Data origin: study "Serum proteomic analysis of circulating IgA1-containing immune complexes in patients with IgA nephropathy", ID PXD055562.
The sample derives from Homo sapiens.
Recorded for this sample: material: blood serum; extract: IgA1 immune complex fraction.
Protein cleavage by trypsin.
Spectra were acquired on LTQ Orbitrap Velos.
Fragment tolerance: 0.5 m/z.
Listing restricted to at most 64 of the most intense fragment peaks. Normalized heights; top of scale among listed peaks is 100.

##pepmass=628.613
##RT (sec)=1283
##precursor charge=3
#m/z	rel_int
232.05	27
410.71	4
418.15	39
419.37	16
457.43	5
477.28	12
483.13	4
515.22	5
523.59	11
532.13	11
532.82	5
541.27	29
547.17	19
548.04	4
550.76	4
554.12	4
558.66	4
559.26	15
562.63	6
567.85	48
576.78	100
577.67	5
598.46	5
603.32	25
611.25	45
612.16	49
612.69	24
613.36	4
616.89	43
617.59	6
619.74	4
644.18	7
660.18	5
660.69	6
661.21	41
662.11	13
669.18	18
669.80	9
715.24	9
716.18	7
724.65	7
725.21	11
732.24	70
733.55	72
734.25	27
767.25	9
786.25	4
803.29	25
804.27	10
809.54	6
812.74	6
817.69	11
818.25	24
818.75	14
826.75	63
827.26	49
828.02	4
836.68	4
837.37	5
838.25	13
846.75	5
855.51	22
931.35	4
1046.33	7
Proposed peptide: GHGAEDSLADQAANEWGR, 0.99
Molecular formula: C77H114N26O30
Calculated mass: 1882.8194 Da
Matched intensity: 69%
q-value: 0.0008
From protein: Serum amyloid A-1 protein (SAA1, P0DJI8)
Species: Homo sapiens
Measured neutral mass: 1882.817 Da
Termini: one end was not made by the enzyme
Stretches of unproven order: G1-L8
What each peak is: {"y2": 232.05, "y3": 418.15, "y4": 547.17, "y5": 661.21, "y6": 732.24, "y7": 803.29, "y8": 931.35, "y9": 1046.33, "y9²⁺": 523.59, "y10²⁺": 559.26, "b8": 767.25, "b9": 838.25, "b10²⁺": 477.28, "b11²⁺": 541.27, "b12²⁺": 576.78, "b13²⁺": 612.16, "b14²⁺": 669.18, "b15²⁺": 733.55, "b16²⁺": 826.75, "b17²⁺": 855.51, "y5-NH3": 644.18, "y6-NH3": 715.24, "y7-NH3": 786.25, "b9-H2O²⁺": 410.71, "b11-H2O²⁺": 532.13, "b12-H2O²⁺": 567.85, "b13-H2O²⁺": 603.32, "b14-H2O²⁺": 660.18, "b16-H2O²⁺": 817.69, "b15-NH3²⁺ or b15-H2O²⁺": 725.21, "y4 M+1": 548.04, "y5 M+1": 662.11, "y7 M+1": 804.27}